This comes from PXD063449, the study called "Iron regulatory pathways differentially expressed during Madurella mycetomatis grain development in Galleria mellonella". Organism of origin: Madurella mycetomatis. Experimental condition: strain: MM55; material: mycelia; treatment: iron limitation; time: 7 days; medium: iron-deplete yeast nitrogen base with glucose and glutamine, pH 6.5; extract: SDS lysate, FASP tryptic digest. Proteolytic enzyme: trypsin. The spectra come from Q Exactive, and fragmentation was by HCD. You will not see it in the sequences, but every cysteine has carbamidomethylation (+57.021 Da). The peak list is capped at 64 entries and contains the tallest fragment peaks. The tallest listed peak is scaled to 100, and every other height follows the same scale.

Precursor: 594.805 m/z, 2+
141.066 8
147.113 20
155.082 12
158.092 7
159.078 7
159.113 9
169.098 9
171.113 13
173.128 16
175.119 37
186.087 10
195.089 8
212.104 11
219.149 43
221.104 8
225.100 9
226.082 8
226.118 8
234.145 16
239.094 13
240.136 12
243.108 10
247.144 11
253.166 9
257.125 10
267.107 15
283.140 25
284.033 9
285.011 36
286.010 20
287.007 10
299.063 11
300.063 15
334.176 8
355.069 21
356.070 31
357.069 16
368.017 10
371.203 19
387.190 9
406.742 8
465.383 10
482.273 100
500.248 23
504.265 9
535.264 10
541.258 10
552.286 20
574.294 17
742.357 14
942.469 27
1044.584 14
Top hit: FVSLNQHESK
Conf.: near certain, 98%
Protein: Guanine nucleotide-binding protein alpha-1 subunit (MMYC01_208240, A0A175VTY7); Position in protein: 307-316; Residues the ladder does not order: F1-V2, N5-Q6, H7-E8
Ion assignments:
141.066 8 n/a
147.113 20 y1
155.082 12 n/a
158.092 7 n/a
159.078 7 n/a
159.113 9 n/a
169.098 9 n/a
171.113 13 n/a
173.128 16 n/a
175.119 37 n/a
186.087 10 n/a
195.089 8 n/a
212.104 11 n/a
219.149 43 a2
221.104 8 n/a
225.100 9 n/a
226.082 8 n/a
226.118 8 n/a
234.145 16 y2
239.094 13 n/a
240.136 12 n/a
243.108 10 n/a
247.144 11 b2
253.166 9 n/a
257.125 10 n/a
267.107 15 n/a
283.140 25 n/a
284.033 9 n/a
285.011 36 n/a
286.010 20 n/a
287.007 10 n/a
299.063 11 n/a
300.063 15 n/a
334.176 8 b3
355.069 21 n/a
356.070 31 n/a
357.069 16 n/a
368.017 10 n/a
371.203 19 n/a
387.190 9 n/a
406.742 8 n/a
465.383 10 n/a
482.273 100 n/a
500.248 23 y4
504.265 9 n/a
535.264 10 n/a
541.258 10 n/a
552.286 20 n/a
574.294 17 n/a
742.357 14 y6
942.469 27 y8
1044.584 14 n/a